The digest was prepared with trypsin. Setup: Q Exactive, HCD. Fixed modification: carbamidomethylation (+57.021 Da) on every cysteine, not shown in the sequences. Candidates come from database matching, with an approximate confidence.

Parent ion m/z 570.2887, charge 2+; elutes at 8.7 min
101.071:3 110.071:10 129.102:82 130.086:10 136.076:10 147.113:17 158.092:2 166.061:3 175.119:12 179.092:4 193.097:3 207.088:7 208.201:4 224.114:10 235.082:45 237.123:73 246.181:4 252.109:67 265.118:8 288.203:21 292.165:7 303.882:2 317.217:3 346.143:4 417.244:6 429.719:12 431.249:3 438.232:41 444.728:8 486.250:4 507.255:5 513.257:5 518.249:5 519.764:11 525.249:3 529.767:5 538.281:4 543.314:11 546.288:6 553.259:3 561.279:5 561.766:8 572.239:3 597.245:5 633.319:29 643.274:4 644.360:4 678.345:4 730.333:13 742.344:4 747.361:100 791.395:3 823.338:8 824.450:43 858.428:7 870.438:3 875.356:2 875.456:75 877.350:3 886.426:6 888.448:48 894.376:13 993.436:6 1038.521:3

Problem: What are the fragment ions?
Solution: 175.119 (y(1) +R), 288.203 (y(2) +L), 417.244 (y(3) +E), 546.288 (y(4) +E), 633.319 (y(5) +S), 747.361 (y(6) +N), 875.456 (y(7) +K), 438.232 (y(7)++), 1038.521 (y(8) +Y), 519.764 (y(8)++), 265.118 (b(2) +TY), 507.255 (b(4) +KN), 158.092 (y(1)-NH3), 730.333 (y(6)-NH3), 858.428 (y(7)-NH3), 429.719 (y(7)-NH3++), 237.123 (a(2)), 561.279 (precursor-H2O++), 292.165 (int. YK), 136.076 (imm(Y))

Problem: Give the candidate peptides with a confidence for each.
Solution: {"TYKNSEELR": 0.99}

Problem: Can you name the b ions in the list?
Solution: b2 and b4.

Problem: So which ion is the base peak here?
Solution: The peak at m/z 747.361 comes from y(6), that is, the last 6 residues (NSEELR), charge 1+.

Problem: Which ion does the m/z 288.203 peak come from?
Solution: The ion at m/z 288.203 is y(2), corresponding to the last 2 residues (LR), charge 1+.